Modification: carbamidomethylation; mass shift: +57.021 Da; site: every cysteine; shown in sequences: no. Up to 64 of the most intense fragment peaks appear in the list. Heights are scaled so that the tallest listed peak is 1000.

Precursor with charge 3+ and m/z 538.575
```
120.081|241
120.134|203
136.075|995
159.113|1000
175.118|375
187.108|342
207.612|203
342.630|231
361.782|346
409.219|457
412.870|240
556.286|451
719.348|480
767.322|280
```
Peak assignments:
  175.12 y1+
  409.22 y3+
  556.29 y4+
  719.35 y5+
  120.08 imm F
  136.08 imm Y
Sequence: ANHQNSDQYFYAR (confidence 90%)
Mods: none | Elemental formula: C70H96N22O23 | Theoretical neutral mass: 1612.7019 Da | Bonds covered: 4 of 12 | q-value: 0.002 | Taxon: Rattus norvegicus | Observed mass: 1612.703 Da | Order not shown by the fragments: A1-Q8, Y11-A12

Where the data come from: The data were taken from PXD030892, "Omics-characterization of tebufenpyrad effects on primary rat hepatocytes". Sampled organism(s): Rattus norvegicus. The study examines how the pesticide and mitochondrial complex I inhibitor tebufenpyrad affects liver cells using proteomics. Primary rat hepatocytes were exposed for 24 hours to tebufenpyrad or a DMSO solvent control in triplicate, and both cell lysates and culture media (secretome) were analysed. Conditions of this sample: treatment: vehicle (DMSO); dose: 0 µM (1% DMSO); time: 24 h. Cleaved with trypsin. Mass spectrometer used: Q Exactive.